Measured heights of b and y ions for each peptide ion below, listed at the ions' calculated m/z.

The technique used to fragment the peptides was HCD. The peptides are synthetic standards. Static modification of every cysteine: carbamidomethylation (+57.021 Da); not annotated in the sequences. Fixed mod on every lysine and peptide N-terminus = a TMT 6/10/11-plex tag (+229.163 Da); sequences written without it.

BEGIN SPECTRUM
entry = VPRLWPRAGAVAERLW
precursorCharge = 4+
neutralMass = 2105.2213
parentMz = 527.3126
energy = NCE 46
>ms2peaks
  205.097   240 (y1)
  291.700   410 (b3^2)
  318.181   90 (y2)
  329.239   999 (b1)
  348.242   50 (b4^2)
  378.908   130 (b7^3)
  421.594   30 (b9^3)
  441.282   390 (b5^2)
  445.273   110 (b10^3)
  474.282   220 (y3)
  478.296   140 (b11^3)
  489.808   40 (b6^2)
  501.975   130 (b12^3)
  544.989   220 (b13^3)
  560.986   20 (y14^3)
  564.817   20 (y10^2)
  567.859   20 (b7^2)
  593.337   70 (y15^3)
  603.325   160 (y4)
  613.344   390 (y11^2)
  631.888   20 (b9^2)
  667.406   60 (b10^2)
  674.362   529 (y5)
  706.383   80 (y12^2)
  716.941   60 (b11^2)
  762.925   70 (y13^2)
  773.430   140 (y6)
  816.980   60 (b13^2)
  844.468   50 (y7)
  901.489   80 (y8)
  972.526   80 (y9)
END SPECTRUM

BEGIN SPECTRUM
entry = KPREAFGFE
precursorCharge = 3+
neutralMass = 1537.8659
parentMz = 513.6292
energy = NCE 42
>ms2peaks
  148.060   679 (y1)
  294.218   200 (b1^2)
  295.129   190 (y2)
  420.795   120 (b3^2)
  485.316   230 (b4^2)
  520.834   170 (b5^2)
  587.428   200 (b1)
  594.369   350 (b6^2)
  622.879   999 (b7^2)
  952.452   120 (y8)
END SPECTRUM

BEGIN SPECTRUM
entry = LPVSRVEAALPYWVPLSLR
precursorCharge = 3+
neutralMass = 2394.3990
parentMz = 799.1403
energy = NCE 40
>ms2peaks
  175.119   729 (y1)
  288.203   50 (y2)
  343.254   779 (b1)
  375.235   50 (y3)
  391.758   130 (b5^2)
  488.319   60 (y4)
  505.813   280 (b7^2)
  539.375   240 (b3)
  541.332   180 (b8^2)
  576.851   410 (b9^2)
  585.372   819 (y5)
  626.407   60 (b4)
  633.393   480 (b10^2)
  681.919   220 (b11^2)
  684.440   300 (y6)
  763.451   549 (b12^2)
  856.490   190 (b13^2)
  870.520   390 (y7)
  906.024   70 (b14^2)
  978.557   40 (y17^2)
  1010.620   50 (b7)
  1027.083   559 (y18^2)
  1033.583   210 (y8)
  1081.657   80 (b8)
  1130.636   999 (y9)
  1152.694   160 (b9)
  1243.720   130 (y10)
  1265.778   160 (b10)
  1314.757   130 (y11)
  1385.794   150 (y12)
  1514.837   100 (y13)
  1613.905   110 (y14)
END SPECTRUM

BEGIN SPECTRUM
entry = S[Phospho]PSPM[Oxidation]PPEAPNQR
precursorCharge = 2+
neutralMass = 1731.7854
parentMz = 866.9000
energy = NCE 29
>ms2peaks
  175.119   120 (y1)
  303.178   20 (y2)
  397.169   999 (b1)
  454.733   60 (y8^2)
  514.273   160 (y4)
  576.777   60 (y10^2)
  581.253   90 (b3)
  585.310   390 (y5)
  668.819   30 (y12^2)
  811.406   50 (y7)
  825.342   230 (b5)
  908.458   490 (y8)
  1055.494   20 (y9)
  1148.490   60 (b8)
  1152.547   200 (y10)
  1219.527   60 (b9)
  1336.631   440 (y12)
END SPECTRUM

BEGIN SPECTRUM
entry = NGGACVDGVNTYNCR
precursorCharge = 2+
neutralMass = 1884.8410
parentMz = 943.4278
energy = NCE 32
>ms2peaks
  175.119   120 (y1)
  344.213   190 (b1)
  401.235   70 (b2)
  449.193   40 (y3)
  458.256   80 (b3)
  529.293   150 (b4)
  612.256   70 (y4)
  689.324   100 (b5)
  713.304   60 (y5)
  788.392   100 (b6)
  827.346   100 (y6)
  903.419   829 (b7)
  926.415   90 (y7)
  960.441   100 (b8)
  983.436   999 (y8)
  1059.509   160 (b9)
  1098.463   120 (y9)
  1173.552   80 (b10)
  1197.532   40 (y10)
  1274.600   70 (b11)
  1357.562   70 (y11)
  1428.599   40 (y12)
  1437.663   30 (b12)
  1485.621   40 (y13)
  1542.642   180 (y14)
  1711.737   40 (b14)
END SPECTRUM

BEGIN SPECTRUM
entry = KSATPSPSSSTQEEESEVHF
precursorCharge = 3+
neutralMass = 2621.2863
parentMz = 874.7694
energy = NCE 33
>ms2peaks
  166.086   10 (y1)
  294.218   30 (b1^2)
  303.145   999 (y2)
  337.734   20 (b2^2)
  373.252   180 (b3^2)
  402.214   160 (y3)
  423.776   480 (b4^2)
  472.302   20 (b5^2)
  515.818   559 (b6^2)
  531.256   30 (y4)
  564.345   30 (b7^2)
  587.428   80 (b1)
  607.861   200 (b8^2)
  618.288   100 (y5)
  651.377   210 (b9^2)
  674.460   40 (b2)
  694.893   200 (b10^2)
  747.331   70 (y6)
  748.313   10 (y13^2)
  796.839   90 (y14^2)
  809.446   270 (b12^2)
  840.355   20 (y15^2)
  846.545   350 (b4)
  873.967   320 (b13^2)
  876.373   70 (y7)
  888.882   30 (y16^2)
  938.489   220 (b14^2)
  1003.010   230 (b15^2)
  1005.416   50 (y8)
  1030.630   200 (b6)
  1046.526   110 (b16^2)
  1111.047   380 (b17^2)
  1133.475   30 (y9)
  1160.581   180 (b18^2)
  1214.714   30 (b8)
  1234.522   60 (y10)
  1301.747   20 (b9)
  1321.554   30 (y11)
  1388.779   20 (b10)
  1408.586   30 (y12)
  1489.826   20 (b11)
  1495.618   20 (y13)
  1592.671   30 (y14)
  1776.756   20 (y16)
END SPECTRUM

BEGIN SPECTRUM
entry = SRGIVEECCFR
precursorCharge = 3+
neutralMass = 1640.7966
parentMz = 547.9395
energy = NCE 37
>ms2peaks
  175.119   721 (y1)
  237.155   268 (b2^2)
  265.666   216 (b3^2)
  317.202   41 (b1)
  321.628   72 (y4^2)
  322.187   155 (y2)
  371.742   196 (b5^2)
  436.264   598 (b6^2)
  482.218   299 (y3)
  500.785   783 (b7^2)
  530.325   51 (b3)
  580.800   618 (b8^2)
  642.249   700 (y4)
  643.409   62 (b4)
  660.816   402 (b9^2)
  663.308   21 (y10^2)
  734.350   237 (b10^2)
  742.477   21 (b5)
  771.291   814 (y5)
  871.520   51 (b6)
  900.334   999 (y6)
  999.402   412 (y7)
  1112.486   62 (y8)
  1160.593   31 (b8)
  1169.508   175 (y9)
END SPECTRUM

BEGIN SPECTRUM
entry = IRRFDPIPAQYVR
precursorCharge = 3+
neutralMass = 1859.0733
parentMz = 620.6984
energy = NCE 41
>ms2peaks
  175.119   250 (y1)
  274.187   20 (y2)
  328.232   80 (b3^2)
  343.254   30 (b1)
  367.203   20 (y6^2)
  401.766   150 (b4^2)
  437.251   30 (y3)
  459.280   999 (b5^2)
  499.355   20 (b2)
  507.806   20 (b6^2)
  564.348   30 (b7^2)
  565.309   30 (y4)
  636.346   30 (y5)
  648.393   30 (b9^2)
  712.422   40 (b10^2)
  733.399   190 (y6)
  843.488   20 (b12^2)
  917.552   20 (b5)
  943.536   529 (y8)
END SPECTRUM

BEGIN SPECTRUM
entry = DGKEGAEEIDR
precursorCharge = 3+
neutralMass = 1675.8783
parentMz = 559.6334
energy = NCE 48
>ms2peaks
  175.119   999 (y1)
  290.146   70 (y2)
  345.197   210 (b1)
  380.242   30 (b3^2)
  402.219   20 (b2)
  403.230   170 (y3)
  444.763   70 (b4^2)
  473.274   130 (b5^2)
  508.792   170 (b6^2)
  532.273   120 (y4)
  573.314   260 (b7^2)
  637.835   160 (b8^2)
  638.341   70 (y9^2)
  661.315   30 (y5)
  666.852   90 (y10^2)
  694.377   10 (b9^2)
  732.352   40 (y6)
  751.891   50 (b10^2)
  789.374   140 (y7)
  918.416   30 (y8)
END SPECTRUM

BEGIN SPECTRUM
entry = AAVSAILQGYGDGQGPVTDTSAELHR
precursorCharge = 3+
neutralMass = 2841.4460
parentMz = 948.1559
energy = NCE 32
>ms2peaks
  175.119   190 (y1)
  301.207   50 (b1)
  312.178   150 (y2)
  372.244   70 (b2)
  425.262   150 (y3)
  471.313   160 (b3)
  515.252   40 (y9^2)
  554.305   80 (y4)
  558.345   90 (b4)
  613.312   180 (y11^2)
  625.342   70 (y5)
  629.382   539 (b5)
  641.823   220 (y12^2)
  712.374   140 (y6)
  734.363   130 (y14^2)
  742.466   999 (b6)
  813.421   260 (y7)
  820.387   70 (y16^2)
  855.550   539 (b7)
  928.448   240 (y8)
  983.609   340 (b8)
  1029.496   460 (y9)
  1040.630   230 (b9)
  1128.564   50 (y10)
  1203.693   120 (b10)
  1225.617   260 (y11)
  1260.715   40 (b11)
  1282.639   420 (y12)
  1375.742   80 (b12)
  1467.719   70 (y14)
  1639.767   60 (y16)
END SPECTRUM